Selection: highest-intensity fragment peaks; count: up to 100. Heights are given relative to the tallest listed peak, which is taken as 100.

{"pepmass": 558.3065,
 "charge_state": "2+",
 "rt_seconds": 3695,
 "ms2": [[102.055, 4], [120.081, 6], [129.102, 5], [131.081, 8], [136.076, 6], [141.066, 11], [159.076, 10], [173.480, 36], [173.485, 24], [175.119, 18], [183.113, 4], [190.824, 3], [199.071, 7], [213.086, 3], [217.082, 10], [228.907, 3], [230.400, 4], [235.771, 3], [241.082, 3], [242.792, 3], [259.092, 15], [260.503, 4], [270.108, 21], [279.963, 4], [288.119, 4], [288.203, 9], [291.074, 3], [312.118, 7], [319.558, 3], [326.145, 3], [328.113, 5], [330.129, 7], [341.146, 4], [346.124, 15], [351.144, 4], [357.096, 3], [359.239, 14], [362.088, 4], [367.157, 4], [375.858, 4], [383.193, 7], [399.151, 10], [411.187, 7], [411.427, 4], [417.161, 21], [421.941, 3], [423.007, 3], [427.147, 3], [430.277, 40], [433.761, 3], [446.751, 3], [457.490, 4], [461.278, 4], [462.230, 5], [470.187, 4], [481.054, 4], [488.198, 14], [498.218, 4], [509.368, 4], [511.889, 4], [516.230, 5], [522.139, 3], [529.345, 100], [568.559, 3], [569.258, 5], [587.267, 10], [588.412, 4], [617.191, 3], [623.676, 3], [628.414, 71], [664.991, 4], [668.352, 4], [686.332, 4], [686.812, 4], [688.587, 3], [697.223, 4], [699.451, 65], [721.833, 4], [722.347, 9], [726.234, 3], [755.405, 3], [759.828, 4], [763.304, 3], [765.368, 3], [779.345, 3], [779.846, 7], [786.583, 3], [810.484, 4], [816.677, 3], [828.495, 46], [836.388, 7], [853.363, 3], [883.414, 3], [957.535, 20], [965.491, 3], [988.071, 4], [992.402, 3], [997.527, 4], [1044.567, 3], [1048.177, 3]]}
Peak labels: 175.119: y1 +R; 288.203: y2 +I; 359.239: y3 +A; 430.277: y4 +A; 529.345: y5 +V; 628.414: y6 +V; 699.451: y7 +A; 828.495: y8 +E; 957.535: y9 +E; 1044.567: y10 +S; 159.076: b2 +AS; 288.119: b3 +E; 417.161: b4 +E; 488.198: b5 +A; 587.267: b6 +V; 686.332: b7 +V; 810.484: y8-H2O; 141.066: b2-H2O; 270.108: b3-H2O; 399.151: b4-H2O; 470.187: b5-H2O; 569.258: b6-H2O; 131.081: a2; 199.071: int SE-H2O; 217.082: int SE; 241.082: int EE-H2O; 259.092: int EE; 312.118: int EEA-H2O; 328.113: int SEE-H2O; 330.129: int EEA; 346.124: int SEE; 102.055: imm(E)
Candidate sequences:
- ASEEAVVAAIR (99%)
Calculated mass: 1114.5982 Da | Error: +0.2 ppm | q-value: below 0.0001 | Taxon: Chlamydomonas reinhardtii | Neutral mass: 1114.598 Da

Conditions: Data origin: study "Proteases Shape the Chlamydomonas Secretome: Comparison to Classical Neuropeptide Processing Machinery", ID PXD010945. Sample: Chlamydomonas reinhardtii. Recorded for this sample: material: soluble secretome of mating gametes; extract: SDS-PAGE gel slice, tryptic digest. Proteins were subjected to digestion with trypsin. Precursors were fragmented using HCD; instrument: Orbitrap Fusion.